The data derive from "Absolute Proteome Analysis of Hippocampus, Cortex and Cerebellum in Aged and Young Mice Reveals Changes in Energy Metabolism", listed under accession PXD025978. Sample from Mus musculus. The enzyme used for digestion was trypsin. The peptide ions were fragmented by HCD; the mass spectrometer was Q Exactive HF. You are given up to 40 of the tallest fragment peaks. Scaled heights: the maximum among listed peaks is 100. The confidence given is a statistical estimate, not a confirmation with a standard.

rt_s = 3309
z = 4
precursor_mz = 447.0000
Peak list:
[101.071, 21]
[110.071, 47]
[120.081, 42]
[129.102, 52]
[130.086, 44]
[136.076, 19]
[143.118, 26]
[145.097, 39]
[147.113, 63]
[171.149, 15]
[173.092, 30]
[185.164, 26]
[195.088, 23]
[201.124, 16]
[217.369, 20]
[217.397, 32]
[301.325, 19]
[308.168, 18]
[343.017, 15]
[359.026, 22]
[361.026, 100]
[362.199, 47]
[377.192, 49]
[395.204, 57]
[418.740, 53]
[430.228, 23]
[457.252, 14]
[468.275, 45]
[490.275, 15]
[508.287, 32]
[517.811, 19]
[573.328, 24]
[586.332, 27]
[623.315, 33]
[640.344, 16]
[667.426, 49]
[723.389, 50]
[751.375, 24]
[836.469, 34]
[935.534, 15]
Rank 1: HGLSLDQVVLHRPGEK
Certainty: secure
Formula: C78H129N25O23
Calculated monoisotopic mass: 1783.9693 Da
Cleavages seen: 12 of 15
Protein: Regulator of G-protein signaling 14 (Rgs14, P97492)
Protein's organism: Mus musculus
Order not shown by the fragments: H1-G2, P13-E15
Identified fragments: y1 (147.113); y4 (430.228); y5 (586.332); y6 (723.389); y6^2+ (362.199); y7 (836.469); y7^2+ (418.740); y8 (935.534); y8^2+ (468.275); y9^2+ (517.811); b2 (195.088); b3 (308.168); b4 (395.204); b5 (508.287); b6 (623.315); b7 (751.375); y1-H2O (129.102); y1-NH3 (130.086); y10-NH3^2+ (573.328); b4-H2O (377.192); b5-H2O (490.275); internal LS (201.124); imm(Q) (101.071); imm(H) (110.071)